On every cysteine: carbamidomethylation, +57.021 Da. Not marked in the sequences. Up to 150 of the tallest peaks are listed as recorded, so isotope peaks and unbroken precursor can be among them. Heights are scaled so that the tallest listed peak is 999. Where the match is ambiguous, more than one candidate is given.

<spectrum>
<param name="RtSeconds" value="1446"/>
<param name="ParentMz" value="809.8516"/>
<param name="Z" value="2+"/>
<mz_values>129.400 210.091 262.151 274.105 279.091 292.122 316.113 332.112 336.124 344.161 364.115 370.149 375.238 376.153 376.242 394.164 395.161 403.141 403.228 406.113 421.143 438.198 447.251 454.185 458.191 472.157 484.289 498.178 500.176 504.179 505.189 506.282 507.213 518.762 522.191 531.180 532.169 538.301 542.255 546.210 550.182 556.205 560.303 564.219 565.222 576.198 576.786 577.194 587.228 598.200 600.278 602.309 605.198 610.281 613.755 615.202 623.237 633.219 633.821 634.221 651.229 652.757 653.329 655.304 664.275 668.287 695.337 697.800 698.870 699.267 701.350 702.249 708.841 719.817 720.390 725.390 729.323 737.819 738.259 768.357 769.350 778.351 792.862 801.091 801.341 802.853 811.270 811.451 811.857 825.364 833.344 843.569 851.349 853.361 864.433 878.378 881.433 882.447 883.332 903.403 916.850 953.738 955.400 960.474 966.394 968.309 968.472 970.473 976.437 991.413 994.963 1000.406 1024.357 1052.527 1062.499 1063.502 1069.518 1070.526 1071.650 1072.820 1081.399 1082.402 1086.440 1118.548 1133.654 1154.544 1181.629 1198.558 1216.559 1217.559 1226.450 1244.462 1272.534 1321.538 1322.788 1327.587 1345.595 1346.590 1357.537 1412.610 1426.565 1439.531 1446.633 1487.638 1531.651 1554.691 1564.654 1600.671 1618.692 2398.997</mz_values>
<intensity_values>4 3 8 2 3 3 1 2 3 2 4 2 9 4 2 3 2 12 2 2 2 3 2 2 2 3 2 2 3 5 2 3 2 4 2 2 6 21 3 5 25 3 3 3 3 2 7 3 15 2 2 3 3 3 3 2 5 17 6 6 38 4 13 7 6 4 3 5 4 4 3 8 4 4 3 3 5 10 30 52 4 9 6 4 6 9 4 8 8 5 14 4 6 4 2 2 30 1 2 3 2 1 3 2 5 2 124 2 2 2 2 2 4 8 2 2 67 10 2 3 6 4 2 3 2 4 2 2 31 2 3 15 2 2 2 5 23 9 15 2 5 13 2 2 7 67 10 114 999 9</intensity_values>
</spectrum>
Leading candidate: SGEEM[Oxidation]TSLDDYISR
How sure: 99%
Mods: oxidation on M5 | Precursor error: +3.6 ppm | Share of listed intensity explained: 75% | Bond coverage: 12 of 13 | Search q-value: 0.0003
Ions assigned: 262.151 y2 +SR, 375.238 y3 +I, 538.301 y4 +Y, 653.329 y5 +D, 768.357 y6 +D, 881.433 y7 +L, 968.472 y8 +S, 1069.518 y9 +T, 1216.559 y10 +M[Oxidation], 1345.595 y11 +E, 737.819 y12^2+ +E, 1531.651 y13 +G, 274.105 b3 +SGE, 403.141 b4 +E, 550.182 b5 +M[Oxidation], 651.229 b6 +T, 738.259 b7 +S, 851.349 b8 +L, 1081.399 b10 +DD, 1244.462 b11 +Y, 1357.537 b12 +I, 1198.558 y10-H2O, 600.278 y10-NH3^2+, 1327.587 y11-H2O, 729.323 y12-NH3^2+, 532.169 b5-H2O, 587.228 b6-CH4SO, 633.219 b6-H2O, 833.344 b8-H2O, 1226.450 b11-H2O, 1426.565 b13-H2O, 522.191 a5, 623.237 a6, 801.341 p-NH3^2+, 1618.692 p, 316.113 internal GEE, 336.124 internal M[Oxidation]TS, 507.213 internal LDDY, 376.242 y3 13C, 634.221 b6-H2O 13C, 1070.526 y9 13C, 1082.402 b10 13C, 1217.559 y10 13C, 1346.590 y11 13C

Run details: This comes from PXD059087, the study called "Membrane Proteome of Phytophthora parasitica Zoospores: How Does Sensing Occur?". The analysed material came from Phytophthora nicotianae. Sample details: material: zoospore cell body membrane fraction; time: zoospore stage; medium: V8 liquid medium, then 2% water agar for 7 days, zoospores released in water; extract: membrane-enriched (Mem-PER), SDS-PAGE gel band in-gel tryptic digest. Digestion: trypsin. Note that the instrument was timsTOF Pro.